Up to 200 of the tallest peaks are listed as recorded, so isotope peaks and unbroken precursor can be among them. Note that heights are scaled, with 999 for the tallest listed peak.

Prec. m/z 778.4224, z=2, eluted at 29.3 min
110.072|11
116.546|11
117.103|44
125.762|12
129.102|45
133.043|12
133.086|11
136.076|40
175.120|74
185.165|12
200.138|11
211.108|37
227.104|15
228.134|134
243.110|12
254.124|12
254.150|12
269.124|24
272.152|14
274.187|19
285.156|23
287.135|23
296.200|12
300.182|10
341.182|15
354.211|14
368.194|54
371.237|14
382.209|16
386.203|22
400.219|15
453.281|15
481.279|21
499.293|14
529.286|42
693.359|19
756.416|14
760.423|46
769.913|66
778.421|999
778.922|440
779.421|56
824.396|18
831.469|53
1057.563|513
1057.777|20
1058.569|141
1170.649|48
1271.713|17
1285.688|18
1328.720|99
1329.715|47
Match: VQGTLPEATSVGVAAR (prob. 0.90)
Molecular formula: C66H114N20O23 | Calculated monoisotopic mass: 1554.8366 Da | Precursor error: -4.1 ppm | Explained intensity: 85% | Source protein: SbsA Ig-like domain-containing protein (MXAN_5408, Q1D1B8) | Protein's organism: Myxococcus xanthus | Order not shown by the fragments: V1-Q2, P6-E7, A8-A15
Fragment ions: y1 = 175.12 | y9 = 831.47 | y11 = 1057.56 | y11^2 = 529.29 | y12 = 1170.65 | y14 = 1328.72 | b2 = 228.13 | b3 = 285.16 | b4 = 386.20 | b5 = 499.29 | b2-17 = 211.11 | b4-18 = 368.19 | b5-18 = 481.28 | a2 = 200.14 | parent-17^2 = 769.91 | parent^2 = 778.42 | int(PE) = 227.10 | int(QGT-18) = 269.12 | int(QGT) = 287.14 | int(QGTL) = 400.22 | parent^2 M+1 = 778.92 | parent^2 M+2 = 779.42 | y11 M+1 = 1058.57 | y14 M+1 = 1329.72

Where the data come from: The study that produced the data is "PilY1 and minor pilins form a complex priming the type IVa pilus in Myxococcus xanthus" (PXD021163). The sample was taken from Myxococcus xanthus DK 1622. The sample: strain: DK1622 derivative. Digestion protease: trypsin. The spectra were recorded on Q Exactive.